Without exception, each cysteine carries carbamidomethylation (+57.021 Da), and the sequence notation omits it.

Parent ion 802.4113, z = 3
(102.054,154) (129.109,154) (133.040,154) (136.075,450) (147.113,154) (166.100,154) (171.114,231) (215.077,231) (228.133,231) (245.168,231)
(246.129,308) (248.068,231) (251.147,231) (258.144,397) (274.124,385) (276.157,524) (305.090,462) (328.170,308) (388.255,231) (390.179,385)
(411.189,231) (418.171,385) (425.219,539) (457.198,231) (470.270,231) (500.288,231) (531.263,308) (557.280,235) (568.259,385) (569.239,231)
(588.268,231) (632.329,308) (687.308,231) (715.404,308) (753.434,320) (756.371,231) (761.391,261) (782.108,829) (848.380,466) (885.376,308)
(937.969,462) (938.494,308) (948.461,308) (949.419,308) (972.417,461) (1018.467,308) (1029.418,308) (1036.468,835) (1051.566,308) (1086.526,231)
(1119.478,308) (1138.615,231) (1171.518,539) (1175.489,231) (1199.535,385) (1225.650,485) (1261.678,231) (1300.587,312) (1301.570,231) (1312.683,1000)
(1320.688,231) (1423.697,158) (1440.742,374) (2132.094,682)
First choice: LCSGIGLTYQSSSNALSIKYSR (strong)
PTMs: only the fixed ones; Elemental formula: C103H169N29O35S; Monoisotopic mass: 2404.2057 Da; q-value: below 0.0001; Order not fixed by the main ion series: L1-C2, S3-G4, G6-Y9, S13-L16, S17-K19, Y20-R22
Labelled peaks:
1312.683: y12
2132.094: y20
425.219: y3
1225.650: y11
305.090: CSG internal
937.969: y17²⁺
136.075: immonium Y
258.144: SGI internal
274.124: b2
390.179: a4
418.171: b4
1440.742: y13
753.434: y6
246.129: a2
531.263: b5
1138.615: y10
228.133: GIG internal
1423.697: y13-NH3

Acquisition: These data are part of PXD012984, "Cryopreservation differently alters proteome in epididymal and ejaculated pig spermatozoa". Source species: Sus scrofa domesticus. Sample details: material: spermatozoa. The protease here was trypsin. Which instrument? TripleTOF 5600.